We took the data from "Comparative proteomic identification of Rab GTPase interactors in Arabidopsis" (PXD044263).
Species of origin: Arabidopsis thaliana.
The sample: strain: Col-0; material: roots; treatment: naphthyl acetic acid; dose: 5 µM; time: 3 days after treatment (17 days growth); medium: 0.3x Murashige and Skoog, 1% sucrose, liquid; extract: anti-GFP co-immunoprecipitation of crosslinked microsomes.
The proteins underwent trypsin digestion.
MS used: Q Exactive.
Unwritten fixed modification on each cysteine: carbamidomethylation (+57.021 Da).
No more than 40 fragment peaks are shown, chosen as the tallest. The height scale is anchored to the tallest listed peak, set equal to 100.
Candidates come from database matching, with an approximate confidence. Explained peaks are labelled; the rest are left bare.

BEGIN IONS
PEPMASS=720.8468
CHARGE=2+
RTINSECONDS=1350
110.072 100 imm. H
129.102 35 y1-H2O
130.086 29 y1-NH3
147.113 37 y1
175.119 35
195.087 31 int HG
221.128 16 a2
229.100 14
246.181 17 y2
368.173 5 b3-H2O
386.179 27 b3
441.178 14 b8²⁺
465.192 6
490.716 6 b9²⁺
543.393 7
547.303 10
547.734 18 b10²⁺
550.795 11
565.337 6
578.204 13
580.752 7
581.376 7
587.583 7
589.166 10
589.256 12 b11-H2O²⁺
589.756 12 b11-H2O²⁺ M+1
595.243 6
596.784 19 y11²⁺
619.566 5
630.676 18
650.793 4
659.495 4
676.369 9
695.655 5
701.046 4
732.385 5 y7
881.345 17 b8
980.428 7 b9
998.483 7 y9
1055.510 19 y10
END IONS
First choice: TFHGHEGDVNTVK - high
Modified residues: none
Formula: C62H93N19O21
Theoretical neutral mass: 1439.6793 Da
Matched intensity: 70%
Precursor neutral mass: 1439.679 Da